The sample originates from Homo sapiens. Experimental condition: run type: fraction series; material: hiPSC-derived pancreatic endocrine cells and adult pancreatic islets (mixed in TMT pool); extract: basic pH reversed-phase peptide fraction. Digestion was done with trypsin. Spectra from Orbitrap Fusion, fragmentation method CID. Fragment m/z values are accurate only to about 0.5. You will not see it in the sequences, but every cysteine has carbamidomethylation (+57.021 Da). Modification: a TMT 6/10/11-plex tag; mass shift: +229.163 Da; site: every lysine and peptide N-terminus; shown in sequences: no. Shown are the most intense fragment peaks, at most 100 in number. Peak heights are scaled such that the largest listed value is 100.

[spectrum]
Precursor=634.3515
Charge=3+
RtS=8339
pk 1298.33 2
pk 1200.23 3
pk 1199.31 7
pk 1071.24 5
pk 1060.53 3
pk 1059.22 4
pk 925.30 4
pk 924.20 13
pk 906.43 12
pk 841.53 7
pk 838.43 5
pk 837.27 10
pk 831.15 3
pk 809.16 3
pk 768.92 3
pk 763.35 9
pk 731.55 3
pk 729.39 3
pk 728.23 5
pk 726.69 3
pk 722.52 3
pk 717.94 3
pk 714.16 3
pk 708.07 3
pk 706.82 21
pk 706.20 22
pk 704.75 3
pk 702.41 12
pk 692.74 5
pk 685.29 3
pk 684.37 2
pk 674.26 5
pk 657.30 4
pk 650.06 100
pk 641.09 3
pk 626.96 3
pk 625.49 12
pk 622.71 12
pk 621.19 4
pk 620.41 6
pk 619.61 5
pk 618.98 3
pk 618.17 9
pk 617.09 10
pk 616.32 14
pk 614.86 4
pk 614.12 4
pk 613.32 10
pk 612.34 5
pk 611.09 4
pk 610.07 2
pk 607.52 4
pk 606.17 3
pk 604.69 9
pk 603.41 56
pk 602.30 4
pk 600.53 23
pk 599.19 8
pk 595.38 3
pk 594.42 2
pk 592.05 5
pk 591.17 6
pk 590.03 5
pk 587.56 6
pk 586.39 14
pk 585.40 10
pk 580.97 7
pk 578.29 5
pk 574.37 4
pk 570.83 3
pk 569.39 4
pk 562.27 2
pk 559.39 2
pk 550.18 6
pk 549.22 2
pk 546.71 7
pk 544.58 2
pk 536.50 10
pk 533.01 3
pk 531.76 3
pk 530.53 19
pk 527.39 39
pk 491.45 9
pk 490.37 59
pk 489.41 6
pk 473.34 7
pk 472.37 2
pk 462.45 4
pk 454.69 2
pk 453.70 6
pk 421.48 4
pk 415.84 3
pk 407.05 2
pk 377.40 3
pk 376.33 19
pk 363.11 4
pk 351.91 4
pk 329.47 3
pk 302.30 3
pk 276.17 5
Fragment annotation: {"376.33": "y1 +K", "490.37": "y2 +N", "603.41": "y3 +I", "702.41": "y4 +V", "489.41": "y6^2+ +FQ", "674.26": "b4", "837.27": "b5 +Y", "924.20": "b6 +S", "536.50": "b7^2+ +F", "600.53": "b8^2+ +Q", "650.06": "b9^2+ +V", "706.20": "b10^2+ +I", "763.35": "b11^2+ +N", "585.40": "y3-H2O", "586.39": "y3-NH3", "906.43": "b6-H2O", "527.39": "b7-H2O^2+", "377.40": "y1 13C", "491.45": "y2 13C", "587.56": "y3-NH3 13C", "838.43": "b5 13C", "925.30": "b6 13C"}
Peptide: LDDTYSFQVINK
Probability correct: 99%
Elemental formula: C81[13C]8H139N17[15N]2O26
Precursor mass error: -1.1 ppm
Cleavages seen: 8 of 11
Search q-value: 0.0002
Protein: HEAT repeat-containing protein 1 (HEATR1, Q9H583)
Protein positions: 1337-1348
Taxon: Homo sapiens
Residues the ladder does not order: L1-T4